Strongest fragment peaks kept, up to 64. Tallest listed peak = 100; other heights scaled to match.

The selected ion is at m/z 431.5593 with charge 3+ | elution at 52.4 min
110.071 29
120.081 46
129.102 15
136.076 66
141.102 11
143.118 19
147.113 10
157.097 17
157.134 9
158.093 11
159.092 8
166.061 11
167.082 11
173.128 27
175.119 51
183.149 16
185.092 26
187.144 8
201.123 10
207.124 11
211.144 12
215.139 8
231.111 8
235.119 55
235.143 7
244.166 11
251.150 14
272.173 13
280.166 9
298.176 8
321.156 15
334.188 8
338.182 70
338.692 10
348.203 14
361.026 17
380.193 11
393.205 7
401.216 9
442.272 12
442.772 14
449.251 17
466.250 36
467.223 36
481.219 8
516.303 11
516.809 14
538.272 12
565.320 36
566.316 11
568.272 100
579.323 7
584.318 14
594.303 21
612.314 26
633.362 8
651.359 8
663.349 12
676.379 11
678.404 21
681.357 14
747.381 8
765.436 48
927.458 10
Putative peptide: PHLTYLTEYR (confidence 0.99)
Precursor error: -0.0 ppm
Share of listed intensity explained: 49%
Bonds covered: 8 of 9
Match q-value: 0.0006
Source protein: Coronin-2A (Coro2a, Q8C0P5)
Location: 305-314
Organism: Mus musculus
Neutral mass: 1291.656 Da
Stretches of unproven order: P1-H2
Interpreted peaks: imm. H = 110.071; imm. Y = 136.076; y1-NH3 = 158.093; y1 = 175.119; internal LT-CO = 187.144; a2 = 207.124; internal LT = 215.139; b2 = 235.119; internal HL = 251.150; y2-NH3 = 321.156; y2 = 338.182; b3 = 348.203; b4 = 449.251; y3 = 467.223; y4 = 568.272; a5 = 584.318; b5-H2O = 594.303; b5 = 612.314; y5-H2O = 663.349; y5 = 681.357; y7-H2O = 927.458

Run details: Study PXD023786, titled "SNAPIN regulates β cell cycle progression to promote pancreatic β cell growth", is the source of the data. The sample material stems from Mus musculus. Recorded for this sample: strain: Min6; material: pancreatic beta cell line cells; treatment: anti-Flag pull-down; extract: Flag immunoprecipitation eluate. Proteolysis was carried out with trypsin. Fragmentation was carried out by HCD, with Orbitrap Fusion Lumos as the instrument.